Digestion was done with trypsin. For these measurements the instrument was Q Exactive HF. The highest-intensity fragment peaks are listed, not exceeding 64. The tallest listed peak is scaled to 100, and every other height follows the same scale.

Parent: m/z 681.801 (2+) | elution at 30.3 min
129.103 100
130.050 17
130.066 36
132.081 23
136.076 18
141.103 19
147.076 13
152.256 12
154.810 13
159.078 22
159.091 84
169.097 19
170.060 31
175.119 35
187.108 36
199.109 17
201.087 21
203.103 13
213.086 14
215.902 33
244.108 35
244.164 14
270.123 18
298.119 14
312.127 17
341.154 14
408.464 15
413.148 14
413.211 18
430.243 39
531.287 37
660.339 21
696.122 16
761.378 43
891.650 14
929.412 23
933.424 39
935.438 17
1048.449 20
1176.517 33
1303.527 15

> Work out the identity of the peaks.
y1 175.119
y4 430.243
y5 531.287
y6 660.339
y7 761.378
y9 933.424
y10 1048.449
y12 1176.517
b2 244.108
y4-NH3 413.211
imm(W) 159.091

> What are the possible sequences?
WGADGDTETPTGR
Confidence: confident
Runners-up: none in contention

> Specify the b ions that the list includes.
b2.

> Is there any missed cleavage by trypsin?
Count: 0.

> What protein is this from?
Actin cytoskeleton-regulatory complex protein end3 (end3, Q4WSE8, Aspergillus fumigatus), residues 242 to 254; it is shared, with other genes numbering 2.